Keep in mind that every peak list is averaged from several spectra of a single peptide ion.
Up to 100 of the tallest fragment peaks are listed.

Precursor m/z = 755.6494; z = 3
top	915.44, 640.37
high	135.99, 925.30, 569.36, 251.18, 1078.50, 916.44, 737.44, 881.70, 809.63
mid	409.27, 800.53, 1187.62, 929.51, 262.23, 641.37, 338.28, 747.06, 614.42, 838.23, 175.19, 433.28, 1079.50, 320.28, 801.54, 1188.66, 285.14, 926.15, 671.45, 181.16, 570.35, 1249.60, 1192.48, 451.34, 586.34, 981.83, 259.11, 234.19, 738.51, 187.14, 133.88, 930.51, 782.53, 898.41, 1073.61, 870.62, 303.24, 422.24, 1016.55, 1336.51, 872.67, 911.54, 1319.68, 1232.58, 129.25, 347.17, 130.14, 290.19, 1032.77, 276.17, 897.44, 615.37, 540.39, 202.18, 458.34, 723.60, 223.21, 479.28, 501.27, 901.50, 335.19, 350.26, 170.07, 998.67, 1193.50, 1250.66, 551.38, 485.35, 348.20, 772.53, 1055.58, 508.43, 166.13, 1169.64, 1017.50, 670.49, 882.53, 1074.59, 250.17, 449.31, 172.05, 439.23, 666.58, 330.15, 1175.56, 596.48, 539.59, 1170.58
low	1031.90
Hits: {"LHSIYGEESGNYC(+57.02)DAC(+57.02)FSR": "almost certain"}
Mods: carbamidomethylation on C13 and carbamidomethylation on C16 | Calculated mass: 2263.9263 Da | Residues whose order the peaks leave open: L1-H2, C13-D14
Labelled peaks:
y7 915.44
y5 640.37
immonium Y 135.99
y4 569.36
b2 251.18
y8 1078.50
y7+i 916.44
y3 409.27
b7 800.53
b11 1187.62
b8 929.51
y2 262.23
y5+i 641.37
b3 338.28
b13-18(2+) 747.06
b5 614.42
y1 175.19
b4-18 433.28
y8+i 1079.50
b3-18 320.28
b7+i 801.54
b11+i 1188.66
y4(2+) 285.14
b6 671.45
y4+i 570.35
y10 1249.60
y9 1192.48
b4 451.34
b8+i 930.51
b7-18 782.53
y7-17 898.41
b10 1073.61
b9 1016.55
y11 1336.51
b8-18 911.54
y7-18 897.44
b5+i 615.37
y7(2+) 458.34
a2 223.21
a8 901.50
y9+i 1193.50
y10+i 1250.66
y4-18 551.38
a7 772.53
b10-18 1055.58
b11-18 1169.64
b9+i 1017.50
b10+i 1074.59
b5-18 596.48

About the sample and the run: The sample under study is from Zea mays. Acquired with HCD fragmentation. Fragment masses are of low resolution, good to about 0.5 m/z.